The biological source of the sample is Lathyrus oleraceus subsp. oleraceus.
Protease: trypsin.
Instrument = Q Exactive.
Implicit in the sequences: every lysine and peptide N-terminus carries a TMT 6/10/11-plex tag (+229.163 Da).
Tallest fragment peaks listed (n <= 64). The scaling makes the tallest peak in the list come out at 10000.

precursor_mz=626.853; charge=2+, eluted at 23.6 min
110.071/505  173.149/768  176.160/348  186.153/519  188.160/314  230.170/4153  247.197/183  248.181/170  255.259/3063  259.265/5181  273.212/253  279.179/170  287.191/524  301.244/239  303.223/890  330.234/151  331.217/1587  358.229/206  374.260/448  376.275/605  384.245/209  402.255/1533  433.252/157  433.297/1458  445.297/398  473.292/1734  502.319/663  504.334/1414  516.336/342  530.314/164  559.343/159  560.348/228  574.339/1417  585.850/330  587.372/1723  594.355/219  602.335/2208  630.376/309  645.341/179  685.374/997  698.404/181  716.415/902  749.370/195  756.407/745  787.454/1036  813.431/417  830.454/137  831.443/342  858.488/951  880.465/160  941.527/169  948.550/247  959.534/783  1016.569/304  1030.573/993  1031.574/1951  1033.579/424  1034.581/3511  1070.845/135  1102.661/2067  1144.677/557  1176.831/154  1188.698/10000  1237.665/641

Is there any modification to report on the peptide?
Yes; oxidation on M5.

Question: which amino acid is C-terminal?
Lysine, K.

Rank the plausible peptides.
1. TAAEM(ox)AGK: confident

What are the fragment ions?
y1 at 376.275, y2 at 433.297, y3 at 504.334, b1 at 331.217, b2 at 402.255, b3 at 473.292, b4 at 602.335, b5 at 749.370, y4-CH4SO at 587.372, y5-CH4SO at 716.415, y6-CH4SO at 787.454, y7-CH4SO at 858.488, b2-H2O at 384.245, b5-CH4SO at 685.374, b6-CH4SO at 756.407, b7-CH4SO at 813.431, a1 at 303.223, a2 at 374.260, a3 at 445.297, a4 at 574.339, whole tag at 230.170

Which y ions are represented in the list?
y1, y2 and y3.

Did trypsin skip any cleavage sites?
No site was missed.